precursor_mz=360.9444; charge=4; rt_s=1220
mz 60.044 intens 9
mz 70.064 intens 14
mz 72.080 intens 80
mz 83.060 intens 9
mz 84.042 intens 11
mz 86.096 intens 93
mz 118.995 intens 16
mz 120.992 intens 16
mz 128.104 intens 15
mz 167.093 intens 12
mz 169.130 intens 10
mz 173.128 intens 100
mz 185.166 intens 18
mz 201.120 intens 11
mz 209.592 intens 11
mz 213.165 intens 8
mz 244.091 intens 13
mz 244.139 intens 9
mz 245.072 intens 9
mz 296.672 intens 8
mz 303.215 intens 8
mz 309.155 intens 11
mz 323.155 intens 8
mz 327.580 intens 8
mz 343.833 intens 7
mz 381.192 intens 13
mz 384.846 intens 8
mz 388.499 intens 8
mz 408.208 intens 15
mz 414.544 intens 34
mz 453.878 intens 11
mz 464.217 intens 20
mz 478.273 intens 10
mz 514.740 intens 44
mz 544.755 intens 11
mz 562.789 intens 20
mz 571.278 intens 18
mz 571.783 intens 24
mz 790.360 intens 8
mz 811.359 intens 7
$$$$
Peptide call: SIVLTHDEDQKR [0.99]
Modified residues: none
Theoretical neutral mass: 1439.7369 Da
Backbone bonds with an ion: 6 of 11
Protein: Peptide methionine sulfoxide reductase MsrA (msrA, I3RAV4)
Residues: 98-109
Peaks accounted for:
60.04 a1
72.08 imm. V
86.10 imm. L/I
173.13 a2
201.12 b2
244.09 internal DQ
303.22 y2
381.19 y9+++
464.22 y7++
514.74 y8++
571.28 y9++
571.78 y9++ M+1
790.36 y6

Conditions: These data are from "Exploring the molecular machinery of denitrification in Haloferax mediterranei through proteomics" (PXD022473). In terms of species, the sample is from Haloferax mediterranei ATCC 33500. Sample details: strain: R-4 (ATCC 33500); material: membrane fraction (detergent micelles); genotype: wild type; treatment: anaerobic with 50 mM nitrate (denitrifying); time: 6 days anaerobic incubation; medium: 20% salt water with 0.5% yeast extract; extract: Triton X-100 solubilised membrane proteins; method: reversed-phase peptide LC, positive ESI QTOF, Auto MS/MS. Proteins were cut into peptides with trypsin. Fragmented by CID.